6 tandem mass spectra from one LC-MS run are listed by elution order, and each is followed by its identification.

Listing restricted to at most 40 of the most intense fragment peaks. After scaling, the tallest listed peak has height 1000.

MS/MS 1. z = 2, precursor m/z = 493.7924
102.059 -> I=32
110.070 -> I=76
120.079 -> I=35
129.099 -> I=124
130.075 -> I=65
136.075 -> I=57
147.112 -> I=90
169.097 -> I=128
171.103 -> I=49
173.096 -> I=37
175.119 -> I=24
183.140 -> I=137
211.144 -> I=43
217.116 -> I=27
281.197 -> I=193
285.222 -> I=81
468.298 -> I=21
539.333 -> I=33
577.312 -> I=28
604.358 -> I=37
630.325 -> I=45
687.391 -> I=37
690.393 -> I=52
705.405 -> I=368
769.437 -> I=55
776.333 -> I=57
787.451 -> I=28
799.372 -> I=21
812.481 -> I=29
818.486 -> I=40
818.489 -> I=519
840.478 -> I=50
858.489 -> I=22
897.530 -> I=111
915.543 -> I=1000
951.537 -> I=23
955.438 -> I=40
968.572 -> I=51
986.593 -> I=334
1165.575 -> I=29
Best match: APLTRPGFK
Est. probability: 0.99
Monoisotopic mass: 985.5709 Da
Bonds covered: 6 of 8
Fragment annotation:
mz,ion
120.079,Imm-F
147.112,y1
169.097,b2
211.144,internal-PL
539.333,b5
604.358,y5
687.391,y6-H2O
705.405,y6
812.481,a8
818.489,y7
840.478,b8
897.530,y8-H2O
915.543,y8

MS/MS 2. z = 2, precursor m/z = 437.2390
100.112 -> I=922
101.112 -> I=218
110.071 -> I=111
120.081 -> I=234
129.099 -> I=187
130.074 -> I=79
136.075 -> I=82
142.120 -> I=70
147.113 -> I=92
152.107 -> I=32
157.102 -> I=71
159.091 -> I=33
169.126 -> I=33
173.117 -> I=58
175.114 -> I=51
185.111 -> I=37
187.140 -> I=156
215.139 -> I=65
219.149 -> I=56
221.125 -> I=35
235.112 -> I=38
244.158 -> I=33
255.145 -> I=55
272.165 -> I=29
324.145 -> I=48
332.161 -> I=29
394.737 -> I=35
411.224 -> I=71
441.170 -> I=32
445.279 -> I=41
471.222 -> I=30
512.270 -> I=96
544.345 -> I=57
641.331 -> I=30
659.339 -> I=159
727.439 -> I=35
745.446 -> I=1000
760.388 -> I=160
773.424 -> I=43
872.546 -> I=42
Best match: LTFTYTK
Est. probability: 0.99
Monoisotopic mass: 872.4644 Da
Bonds covered: 5 of 6
Fragment annotation:
mz,ion
120.081,Imm-F
136.075,Imm-Y
147.113,y1
215.139,b2
411.224,y3
512.270,y4
641.331,y5-H2O
659.339,y5
760.388,y6

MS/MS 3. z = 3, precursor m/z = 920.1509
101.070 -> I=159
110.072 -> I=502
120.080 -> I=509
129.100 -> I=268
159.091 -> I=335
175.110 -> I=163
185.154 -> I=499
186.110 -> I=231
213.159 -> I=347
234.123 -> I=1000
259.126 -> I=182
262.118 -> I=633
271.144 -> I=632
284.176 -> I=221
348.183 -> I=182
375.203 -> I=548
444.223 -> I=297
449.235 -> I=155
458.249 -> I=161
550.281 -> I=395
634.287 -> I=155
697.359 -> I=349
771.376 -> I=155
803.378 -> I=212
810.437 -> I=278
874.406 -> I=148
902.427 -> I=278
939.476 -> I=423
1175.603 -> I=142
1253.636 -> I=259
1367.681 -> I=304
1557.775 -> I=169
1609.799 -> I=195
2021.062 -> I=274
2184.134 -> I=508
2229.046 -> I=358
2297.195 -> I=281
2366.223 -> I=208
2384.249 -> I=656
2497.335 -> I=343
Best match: NFLSLYGQLLNKNSNIELFTTNSK
Est. probability: 0.99
Monoisotopic mass: 2757.4337 Da
Bonds covered: 14 of 23
Fragment annotation:
mz,ion
101.070,Imm-Q
120.080,Imm-F
234.123,a2
262.118,b2
348.183,y3
375.203,b3
444.223,b4-H2O
449.235,y4
550.281,y5
697.359,y6
810.437,y7
939.476,y8
1253.636,y11
1367.681,y12
1609.799,y14
2021.062,y18
2184.134,y19
2297.195,y20
2366.223,y21-H2O
2384.249,y21
2497.335,y22

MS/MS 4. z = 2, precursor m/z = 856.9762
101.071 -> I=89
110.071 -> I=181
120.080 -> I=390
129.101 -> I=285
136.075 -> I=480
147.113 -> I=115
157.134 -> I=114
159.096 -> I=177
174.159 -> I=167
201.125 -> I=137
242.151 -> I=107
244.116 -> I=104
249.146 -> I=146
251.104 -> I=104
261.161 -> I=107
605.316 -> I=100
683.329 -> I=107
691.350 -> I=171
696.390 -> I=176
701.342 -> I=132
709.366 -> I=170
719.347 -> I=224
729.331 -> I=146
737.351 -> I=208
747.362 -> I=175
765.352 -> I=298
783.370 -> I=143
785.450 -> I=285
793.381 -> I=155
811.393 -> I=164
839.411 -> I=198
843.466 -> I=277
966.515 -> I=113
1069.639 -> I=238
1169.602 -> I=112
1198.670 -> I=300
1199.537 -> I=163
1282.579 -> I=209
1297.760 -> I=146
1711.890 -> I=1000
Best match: LAGSSVELLFSYSLVK
Est. probability: 0.90
Monoisotopic mass: 1711.9396 Da
Bonds covered: 7 of 15
Fragment annotation:
mz,ion
120.080,Imm-F
129.101,y1-H2O
136.075,Imm-Y
147.113,y1
157.134,a2
242.151,b3
696.390,y6
843.466,y7
1069.639,y9
1198.670,y10
1297.760,y11

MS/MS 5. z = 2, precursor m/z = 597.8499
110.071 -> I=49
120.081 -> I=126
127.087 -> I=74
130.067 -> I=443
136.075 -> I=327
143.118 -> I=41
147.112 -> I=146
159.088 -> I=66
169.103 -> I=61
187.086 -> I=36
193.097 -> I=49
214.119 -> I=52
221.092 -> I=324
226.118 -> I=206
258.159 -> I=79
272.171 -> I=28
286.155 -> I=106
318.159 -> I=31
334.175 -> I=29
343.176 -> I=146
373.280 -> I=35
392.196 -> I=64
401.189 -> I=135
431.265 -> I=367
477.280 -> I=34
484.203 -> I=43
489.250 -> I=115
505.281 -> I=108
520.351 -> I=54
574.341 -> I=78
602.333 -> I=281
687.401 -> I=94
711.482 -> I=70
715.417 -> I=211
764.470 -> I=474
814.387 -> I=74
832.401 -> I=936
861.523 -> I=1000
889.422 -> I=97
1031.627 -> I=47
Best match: YGLPPFFLIK
Est. probability: 0.99
Monoisotopic mass: 1193.6849 Da
Bonds covered: 7 of 9
Fragment annotation:
mz,ion
120.081,Imm-F
136.075,Imm-Y
147.112,y1
193.097,a2
221.092,b2
334.175,b3
373.280,y3
392.196,internal-PFF
431.265,y7++
489.250,internal-PPFF
505.281,internal-PFFL
520.351,y4
602.333,internal-PPFFL
715.417,internal-PPFFLI
764.470,y6
861.523,y7
1031.627,y9

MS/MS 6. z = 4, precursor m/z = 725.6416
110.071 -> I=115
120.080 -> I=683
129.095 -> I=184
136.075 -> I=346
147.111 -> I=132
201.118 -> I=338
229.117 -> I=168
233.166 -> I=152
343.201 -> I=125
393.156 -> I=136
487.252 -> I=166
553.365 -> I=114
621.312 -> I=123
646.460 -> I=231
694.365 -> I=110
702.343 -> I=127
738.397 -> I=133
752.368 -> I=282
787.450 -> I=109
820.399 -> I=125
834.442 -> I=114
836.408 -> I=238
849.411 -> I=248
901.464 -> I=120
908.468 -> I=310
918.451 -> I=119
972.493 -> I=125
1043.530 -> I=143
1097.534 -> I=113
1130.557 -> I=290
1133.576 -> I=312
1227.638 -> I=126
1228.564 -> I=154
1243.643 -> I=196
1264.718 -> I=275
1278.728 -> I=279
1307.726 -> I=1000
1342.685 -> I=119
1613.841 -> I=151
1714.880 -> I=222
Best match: DIITQIISSTITGDVVLSAAYSHELPR
Est. probability: 0.90
Monoisotopic mass: 2898.5339 Da
Bonds covered: 10 of 26
Fragment annotation:
mz,ion
110.071,Imm-H
136.075,Imm-Y
229.117,b2
343.201,internal-ITQ
738.397,y6
849.411,y16-NH3++
901.464,y7
972.493,y8
1043.530,y9
1130.557,y10
1243.643,y11
1342.685,y12
1613.841,y15
1714.880,y16

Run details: Proteins were subjected to digestion with trypsin.